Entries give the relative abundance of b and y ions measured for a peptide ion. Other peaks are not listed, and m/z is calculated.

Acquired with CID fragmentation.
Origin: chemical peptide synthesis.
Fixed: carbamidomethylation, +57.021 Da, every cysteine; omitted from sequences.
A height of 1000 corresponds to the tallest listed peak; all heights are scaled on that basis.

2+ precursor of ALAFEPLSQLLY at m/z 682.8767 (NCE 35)
	m=256.1656 h=56 b3
	m=295.1652 h=140 y2
	m=403.2340 h=98 b4
	m=408.2493 h=48 y3
	m=532.2766 h=696 b5
	m=536.3079 h=879 y4
	m=623.3399 h=229 y5
	m=629.3293 h=22 b6
	m=736.4240 h=11 y6
	m=742.4134 h=325 b7
	m=829.4454 h=114 b8
	m=833.4767 h=1000 y7
	m=957.5040 h=229 b9
	m=962.5193 h=165 y8
	m=1070.5880 h=923 b10
	m=1109.5878 h=39 y9
	m=1180.6249 h=7 y10
	m=1183.6721 h=603 b11
	m=1293.7089 h=1 y11

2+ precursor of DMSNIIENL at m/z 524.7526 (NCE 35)
	m=246.1448 h=15 y2
	m=247.0747 h=9 b2
	m=334.1067 h=69 b3
	m=375.1874 h=26 y3
	m=448.1497 h=32 b4
	m=488.2715 h=62 y4
	m=601.3555 h=25 y5
	m=674.3178 h=48 b6
	m=715.3985 h=27 y6
	m=802.4305 h=96 y7
	m=803.3604 h=61 b7
	m=917.4033 h=1000 b8
	m=933.4710 h=4 y8

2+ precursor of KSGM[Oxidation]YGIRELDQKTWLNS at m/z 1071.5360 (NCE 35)
	m=333.1768 h=14 y3
	m=420.1911 h=7 b4
	m=519.2562 h=31 y4
	m=576.2975 h=43 b10^2
	m=583.2545 h=37 b5
	m=617.3091 h=4 y10^2
	m=620.3038 h=40 y5
	m=640.2759 h=52 b6
	m=695.3597 h=24 y11^2
	m=748.3988 h=99 y6
	m=753.3600 h=78 b7
	m=761.8878 h=50 b13^2
	m=780.4125 h=63 y13^2
	m=812.4116 h=106 b14^2
	m=876.4574 h=474 y7
	m=905.4512 h=279 b15^2
	m=909.4611 h=72 b8
	m=961.9933 h=607 b16^2
	m=963.9725 h=92 y16^2
	m=991.4843 h=186 y8
	m=1007.4886 h=463 y17^2
	m=1019.0148 h=1000 b17^2
	m=1104.5684 h=48 y9
	m=1151.5878 h=57 b10
	m=1233.6110 h=36 y10
	m=1266.6147 h=804 b11
	m=1389.7122 h=50 y11
	m=1394.6732 h=94 b12
	m=1502.7961 h=16 y12
	m=1522.7682 h=180 b13
	m=1559.8176 h=18 y13
	m=1623.8159 h=27 b14
	m=1722.8810 h=23 y14
	m=1809.8953 h=7 b15
	m=1922.9792 h=2 b16
	m=1926.9379 h=3 y16

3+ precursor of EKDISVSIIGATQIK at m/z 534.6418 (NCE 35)
	m=187.0895 h=12 b3^2
	m=245.1552 h=22 y4^2
	m=258.1448 h=31 b2
	m=260.1969 h=54 y2
	m=280.6738 h=4 y5^2
	m=287.1476 h=7 b5^2
	m=309.1845 h=19 y6^2
	m=365.7265 h=201 y7^2
	m=373.1718 h=15 b3
	m=380.1978 h=25 b7^2
	m=388.2554 h=85 y3
	m=422.2686 h=73 y8^2
	m=436.7398 h=128 b8^2
	m=465.7846 h=60 y9^2
	m=486.2558 h=68 b4
	m=489.3031 h=157 y4
	m=493.2819 h=787 b9^2
	m=557.3112 h=87 b11^2
	m=558.8348 h=44 y11^2
	m=560.3402 h=202 y5
	m=573.2878 h=175 b5
	m=607.8350 h=22 b12^2
	m=615.3768 h=40 y12^2
	m=617.3617 h=1000 y6
	m=671.8643 h=250 b13^2
	m=672.3563 h=79 b6
	m=728.4063 h=157 b14^2
	m=730.4457 h=239 y7
	m=759.3883 h=62 b7
	m=843.5298 h=17 y8
	m=872.4724 h=208 b8
	m=930.5618 h=9 y9
	m=985.5565 h=5 b9
	m=1029.6302 h=3 y10
	m=1342.7213 h=1 b13

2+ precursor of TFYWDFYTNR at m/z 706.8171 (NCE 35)
	m=249.1234 h=225 b2
	m=289.1619 h=44 y2
	m=390.2096 h=191 y3
	m=412.1867 h=238 b3
	m=501.2274 h=5 y7^2
	m=553.2729 h=322 y4
	m=582.7591 h=667 y8^2
	m=598.2660 h=143 b4
	m=656.2933 h=50 y9^2
	m=700.3413 h=248 y5
	m=713.2930 h=19 b5
	m=815.3682 h=640 y6
	m=860.3614 h=104 b6
	m=1001.4476 h=727 y7
	m=1023.4247 h=103 b7
	m=1124.4724 h=42 b8
	m=1164.5109 h=1000 y8
	m=1238.5153 h=16 b9
	m=1311.5793 h=1 y9

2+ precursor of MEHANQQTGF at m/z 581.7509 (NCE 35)
	m=166.0863 h=47 y1
	m=223.1077 h=153 y2
	m=261.0904 h=12 b2
	m=292.1183 h=8 b5^2
	m=324.1554 h=174 y3
	m=356.1476 h=31 b6^2
	m=398.1493 h=54 b3
	m=420.1769 h=50 b7^2
	m=451.7094 h=24 y8^2
	m=452.2140 h=134 y4
	m=469.1864 h=79 b4
	m=470.7007 h=195 b8^2
	m=499.2114 h=1000 b9^2
	m=516.2307 h=131 y9^2
	m=694.3155 h=38 y6
	m=711.2879 h=175 b6
	m=765.3526 h=14 y7
	m=839.3464 h=420 b7
	m=902.4115 h=28 y8
	m=940.3942 h=252 b8
	m=997.4156 h=103 b9
	m=1031.4541 h=20 y9

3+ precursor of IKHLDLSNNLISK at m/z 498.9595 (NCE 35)
	m=147.1128 h=77 y1
	m=234.1448 h=513 y2
	m=242.1863 h=197 b2
	m=246.6683 h=30 b4^2
	m=287.6816 h=28 y5^2
	m=304.1818 h=380 b5^2
	m=344.7030 h=57 y6^2
	m=347.2289 h=725 y3
	m=360.7238 h=766 b6^2
	m=379.2452 h=145 b3
	m=388.2191 h=153 y7^2
	m=404.2398 h=475 b7^2
	m=444.7611 h=291 y8^2
	m=460.3130 h=412 y4
	m=461.2613 h=408 b8^2
	m=492.3293 h=802 b4
	m=518.2827 h=374 b9^2
	m=558.8166 h=102 y10^2
	m=574.3559 h=1000 y5
	m=574.8248 h=1000 b10^2
	m=607.3562 h=579 b5
	m=627.3461 h=830 y11^2
	m=631.3668 h=514 b11^2
	m=674.8828 h=197 b12^2
	m=688.3988 h=891 y6
	m=691.3936 h=280 y12^2
	m=720.4403 h=247 b6
	m=775.4308 h=831 y7
	m=807.4723 h=100 b7
	m=888.5149 h=245 y8
	m=921.5153 h=40 b8
	m=1003.5419 h=102 y9
	m=1035.5582 h=26 b9
	m=1116.6259 h=11 y10
	m=1148.6422 h=32 b10
	m=1253.6848 h=2 y11

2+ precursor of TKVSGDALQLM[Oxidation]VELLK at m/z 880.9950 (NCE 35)
	m=260.1969 h=72 y2
	m=329.2183 h=251 b3
	m=373.2809 h=303 y3
	m=416.2504 h=151 b4
	m=473.2718 h=49 b5
	m=495.2886 h=22 y8^2
	m=502.3235 h=252 y4
	m=507.2849 h=54 b10^2
	m=580.8026 h=20 b11^2
	m=587.3492 h=49 y10^2
	m=588.2988 h=663 b6
	m=601.3920 h=448 y5
	m=630.3369 h=41 b12^2
	m=659.3359 h=382 b7
	m=673.3734 h=191 y12^2
	m=694.8582 h=173 b13^2
	m=716.8895 h=140 y13^2
	m=748.4274 h=610 y6
	m=751.4001 h=306 b14^2
	m=766.4236 h=352 y14^2
	m=772.4199 h=806 b8
	m=807.9422 h=326 b15^2
	m=861.5114 h=722 y7
	m=900.4785 h=469 b9
	m=989.5700 h=827 y8
	m=1013.5626 h=390 b10
	m=1102.6541 h=658 y9
	m=1160.5980 h=231 b11
	m=1173.6912 h=921 y10
	m=1259.6664 h=241 b12
	m=1288.7181 h=258 y11
	m=1345.7396 h=452 y12
	m=1388.7090 h=304 b13
	m=1432.7716 h=1000 y13
	m=1501.7931 h=263 b14
	m=1531.8400 h=646 y14
	m=1614.8771 h=318 b15

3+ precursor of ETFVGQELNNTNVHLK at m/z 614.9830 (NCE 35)
	m=199.1315 h=1 y3^2
	m=231.0975 h=3 b2
	m=260.1969 h=2 y2
	m=305.6872 h=2 y5^2
	m=356.2110 h=5 y6^2
	m=378.1660 h=6 b3
	m=397.2558 h=5 y3
	m=413.2325 h=12 y7^2
	m=470.2540 h=21 y8^2
	m=477.2344 h=11 b4
	m=496.3242 h=2 y4
	m=526.7960 h=29 y9^2
	m=534.2559 h=4 b5
	m=591.3173 h=102 y10^2
	m=610.3671 h=1 y5
	m=655.3466 h=52 y11^2
	m=662.3144 h=2 b6
	m=683.8573 h=1000 y12^2
	m=711.4148 h=3 y6
	m=733.3915 h=139 y13^2
	m=791.3570 h=5 b7
	m=792.3761 h=5 b14^2
	m=806.9257 h=88 y14^2
	m=825.4577 h=4 y7
	m=848.9181 h=1 b15^2
	m=857.4496 h=4 y15^2
	m=904.4411 h=1 b8
	m=939.5007 h=3 y8
	m=1018.4840 h=1 b9
	m=1052.5847 h=1 y9
	m=1132.5270 h=1 b10
	m=1181.6273 h=1 y10

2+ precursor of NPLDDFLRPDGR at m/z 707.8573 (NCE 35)
	m=212.1030 h=9 b2
	m=232.1404 h=605 y2
	m=325.1870 h=32 b3
	m=347.1674 h=5 y3
	m=357.2063 h=8 y6^2
	m=430.7405 h=307 y7^2
	m=440.2140 h=140 b4
	m=444.2201 h=164 y4
	m=486.2509 h=2 b8^2
	m=488.2540 h=375 y8^2
	m=545.7675 h=36 y9^2
	m=555.2409 h=128 b5
	m=592.2908 h=14 b10^2
	m=600.3212 h=21 y5
	m=602.3094 h=139 y10^2
	m=620.8015 h=33 b11^2
	m=650.8359 h=151 y11^2
	m=702.3093 h=7 b6
	m=713.4053 h=2 y6
	m=815.3934 h=18 b7
	m=860.4737 h=212 y7
	m=971.4945 h=176 b8
	m=975.5007 h=84 y8
	m=1068.5472 h=5 b9
	m=1090.5276 h=25 y9
	m=1183.5742 h=1000 b10
	m=1203.6117 h=11 y10
	m=1240.5957 h=24 b11
	m=1300.6644 h=1 y11

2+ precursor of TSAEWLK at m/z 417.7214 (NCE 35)
	m=147.1128 h=29 y1
	m=189.0870 h=300 b2
	m=260.1241 h=31 b3
	m=260.1969 h=31 y2
	m=288.1630 h=2 y4^2
	m=323.6816 h=14 y5^2
	m=367.1976 h=24 y6^2
	m=389.1667 h=28 b4
	m=446.2762 h=58 y3
	m=575.2460 h=137 b5
	m=575.3188 h=137 y4
	m=646.3559 h=1000 y5
	m=688.3301 h=46 b6
	m=733.3879 h=124 y6

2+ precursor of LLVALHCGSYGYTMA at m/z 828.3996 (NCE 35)
	m=322.1431 h=126 y3
	m=326.2438 h=22 b3
	m=397.2809 h=18 b4
	m=432.7416 h=3 b8^2
	m=485.2065 h=31 y4
	m=510.3650 h=24 b5
	m=542.2279 h=75 y5
	m=557.7893 h=4 b10^2
	m=586.3000 h=26 b11^2
	m=647.4239 h=46 b6
	m=665.7814 h=24 y12^2
	m=667.8317 h=127 b12^2
	m=705.2913 h=127 y6
	m=715.3156 h=76 y13^2
	m=718.3556 h=1000 b13^2
	m=783.8758 h=584 b14^2
	m=792.3232 h=42 y7
	m=807.4545 h=44 b7
	m=849.3447 h=13 y8
	m=864.4760 h=67 b8
	m=951.5081 h=188 b9
	m=1009.3754 h=51 y9
	m=1114.5714 h=394 b10
	m=1146.4343 h=85 y10
	m=1171.5929 h=155 b11
	m=1259.5183 h=53 y11
	m=1330.5554 h=96 y12
	m=1334.6561 h=690 b12
	m=1429.6239 h=18 y13
	m=1435.7039 h=342 b13

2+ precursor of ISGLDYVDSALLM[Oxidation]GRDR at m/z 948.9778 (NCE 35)
	m=290.1459 h=13 y2
	m=371.2289 h=12 b4
	m=446.2470 h=16 y3
	m=474.2582 h=10 y8^2
	m=486.2558 h=392 b5
	m=503.2685 h=21 y4
	m=517.7742 h=295 y9^2
	m=575.2877 h=57 y10^2
	m=624.8219 h=31 y11^2
	m=649.3192 h=66 b6
	m=650.3039 h=50 y5
	m=706.3536 h=1000 y12^2
	m=748.3876 h=78 b7
	m=763.3879 h=42 y6
	m=763.8670 h=42 y13^2
	m=804.4085 h=11 b15^2
	m=848.9198 h=93 y15^2
	m=863.4146 h=430 b8
	m=876.4720 h=28 y7
	m=892.4358 h=233 y16^2
	m=1021.4836 h=37 b10
	m=1034.5411 h=550 y9
	m=1134.5677 h=34 b11
	m=1149.5681 h=21 y10
	m=1247.6519 h=22 b12
	m=1248.6365 h=13 y11
	m=1394.6873 h=19 b13
	m=1451.7086 h=2 b14
	m=1526.7268 h=3 y13
	m=1607.8098 h=24 b15
	m=1639.8108 h=1 y14
	m=1696.8323 h=1 y15
	m=1722.8367 h=191 b16

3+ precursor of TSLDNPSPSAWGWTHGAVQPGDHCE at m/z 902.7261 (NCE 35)
	m=280.5921 h=9 y4^2
	m=302.1711 h=15 b3
	m=308.0911 h=14 y2
	m=309.1028 h=21 y5^2
	m=417.1980 h=96 b4
	m=421.6585 h=42 y7^2
	m=445.1500 h=73 y3
	m=471.1927 h=35 y8^2
	m=506.7113 h=9 y9^2
	m=531.2409 h=217 b5
	m=535.2220 h=18 y10^2
	m=560.1769 h=23 y4
	m=603.7515 h=44 y11^2
	m=617.1984 h=38 y5
	m=628.2937 h=115 b6
	m=654.2753 h=435 y12^2
	m=714.2512 h=454 y6
	m=715.3257 h=208 b7
	m=747.3149 h=27 y13^2
	m=775.8257 h=266 y14^2
	m=812.3785 h=109 b8
	m=819.3708 h=58 b15^2
	m=842.3098 h=113 y7
	m=868.8654 h=202 y15^2
	m=883.4001 h=106 b17^2
	m=932.9343 h=56 b18^2
	m=941.3782 h=82 y8
	m=970.4476 h=46 b10
	m=996.9636 h=1000 b19^2
	m=1012.4153 h=28 y9
	m=1039.9423 h=439 y19^2
	m=1045.4900 h=73 b20^2
	m=1069.4368 h=84 y10
	m=1074.0007 h=5 b21^2
	m=1156.5270 h=70 b11
	m=1200.0436 h=17 b23^2
	m=1206.4956 h=34 y11
	m=1259.5457 h=129 y23^2
	m=1280.0590 h=36 b24^2
	m=1303.0616 h=25 y24^2
	m=1307.5433 h=12 y12
	m=1399.6277 h=18 b13
	m=1500.6754 h=3 b14
	m=1550.6440 h=11 y14
	m=1736.7234 h=5 y15